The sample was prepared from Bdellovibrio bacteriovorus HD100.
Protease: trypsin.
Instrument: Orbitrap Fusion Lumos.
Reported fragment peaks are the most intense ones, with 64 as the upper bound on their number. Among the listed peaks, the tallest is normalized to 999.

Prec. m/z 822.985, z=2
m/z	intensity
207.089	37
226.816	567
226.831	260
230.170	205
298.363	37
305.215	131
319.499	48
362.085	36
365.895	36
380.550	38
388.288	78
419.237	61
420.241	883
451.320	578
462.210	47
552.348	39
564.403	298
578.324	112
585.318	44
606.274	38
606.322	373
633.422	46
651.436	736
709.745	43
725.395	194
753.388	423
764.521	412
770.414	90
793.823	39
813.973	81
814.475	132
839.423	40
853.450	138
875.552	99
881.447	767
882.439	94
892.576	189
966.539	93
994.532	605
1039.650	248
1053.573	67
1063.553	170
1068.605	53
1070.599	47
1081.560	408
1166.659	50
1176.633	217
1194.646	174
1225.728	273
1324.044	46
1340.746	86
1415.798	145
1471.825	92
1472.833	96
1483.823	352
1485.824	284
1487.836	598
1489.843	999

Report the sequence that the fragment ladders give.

The 2+ precursor ion, m/z 822.985, has neutral mass 1643.955 Da.

Here is the y series, read from the C-terminus and starting from water plus a proton (19.018):
y1 451.320: +432.302 = K(+304.21)
y2 564.403: +113.083 = L/I
y3 651.436: +87.033 = S
y4 764.521: +113.085 = L/I
y5 892.576: +128.055 = Q
y6 1039.650: +147.074 = F
y7 1225.728: +186.078 = W
From the last y ion to the whole peptide (MH+): 419.23 = D with the terminal +304.21

b series, read from the N-terminus, starting from a proton (1.007):
b1 420.241: +419.234 = D with the terminal +304.21
b2 606.322: +186.081 = W
b3 753.388: +147.066 = F
b4 881.447: +128.059 = Q
b5 994.532: +113.085 = L/I
b6 1081.560: +87.028 = S
b7 1194.646: +113.086 = L/I
From the last b ion to the whole peptide (MH+, less water): 432.31 = K(+304.21)

The peptide that matches is (tmtpro)-DWFQLSLK(tmtpro), with a calculated mass of 1643.953 Da. Note that the steps do not separate L from I.

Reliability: 99%
Assigned peaks:
y1+: 451.320
y2+: 564.403
y3+: 651.436
y4+: 764.521
y5+: 892.576
y6+: 1039.650
y7+: 1225.728
b1+: 420.241
b2+: 606.322
b3+: 753.388
b4+: 881.447
b5+: 994.532
b6+: 1081.560
b7+: 1194.646
y3-H2O+: 633.422
y5-NH3+: 875.552
b6-H2O+: 1063.553
b7-H2O+: 1176.633
a2+: 578.324
a3+: 725.395
a4+: 853.450
a5+: 966.539
a6+: 1053.573
a7+: 1166.659
p-H2O++: 813.973
p-NH3++: 814.475
internal WFQ: 462.210
intact tag: 305.215